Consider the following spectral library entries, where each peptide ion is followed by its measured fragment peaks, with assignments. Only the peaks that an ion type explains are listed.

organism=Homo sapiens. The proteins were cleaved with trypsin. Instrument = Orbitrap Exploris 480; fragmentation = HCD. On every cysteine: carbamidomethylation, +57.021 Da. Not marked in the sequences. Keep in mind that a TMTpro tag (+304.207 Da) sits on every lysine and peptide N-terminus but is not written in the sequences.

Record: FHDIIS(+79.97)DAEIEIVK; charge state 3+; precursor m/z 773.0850
```text
mass=110.071, height=7, annotation=immonium H
mass=215.139, height=8, annotation=int(EI-CO)
mass=243.134, height=9, annotation=int(EI)
mass=295.175, height=8, annotation=b2++
mass=305.215, height=6, annotation=cleaved tag
mass=352.688, height=74, annotation=b3++
mass=409.230, height=33, annotation=b4++
mass=451.320, height=71, annotation=y1
mass=452.283, height=15, annotation=b1
mass=465.772, height=11, annotation=b5++
mass=500.283, height=12, annotation=b6-H3PO4++
mass=550.388, height=79, annotation=y2
mass=557.796, height=94, annotation=b7-H3PO4++
mass=561.347, height=4, annotation=a2
mass=589.342, height=14, annotation=b2
mass=593.315, height=60, annotation=b8-H3PO4++
mass=606.785, height=16, annotation=b7++
mass=642.303, height=11, annotation=b8++
mass=657.836, height=100, annotation=b9-H3PO4++
mass=663.472, height=39, annotation=y3
mass=704.369, height=57, annotation=b3
mass=706.824, height=15, annotation=b9++
mass=714.378, height=12, annotation=b10-H3PO4++
mass=778.899, height=10, annotation=b11-H3PO4++
mass=789.459, height=5, annotation=a4
mass=792.515, height=43, annotation=y4
mass=817.453, height=39, annotation=b4
mass=905.599, height=17, annotation=y5
mass=930.537, height=10, annotation=b5
mass=1034.641, height=5, annotation=y6
mass=1114.586, height=8, annotation=b7-H3PO4
mass=1185.624, height=4, annotation=b8-H3PO4
mass=1314.665, height=10, annotation=b9-H3PO4
```
ID confidence: 0.99

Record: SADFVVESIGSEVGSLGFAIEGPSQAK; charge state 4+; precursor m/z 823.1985
```text
mass=120.081, height=53, annotation=immonium F
mass=451.321, height=100, annotation=y1
mass=522.359, height=69, annotation=y2
mass=578.311, height=39, annotation=b3
mass=633.392, height=21, annotation=y3-NH3
mass=650.415, height=24, annotation=y3
mass=725.380, height=99, annotation=b4
mass=737.450, height=22, annotation=y4
mass=834.503, height=45, annotation=y5
mass=891.522, height=71, annotation=y6
mass=923.516, height=52, annotation=b6
mass=1002.559, height=17, annotation=y7-H2O
mass=1020.562, height=32, annotation=y7
mass=1052.560, height=27, annotation=b7
mass=1121.582, height=40, annotation=b8-H2O
mass=1133.646, height=16, annotation=y8
mass=1139.583, height=26, annotation=b8
```
ID confidence: 0.90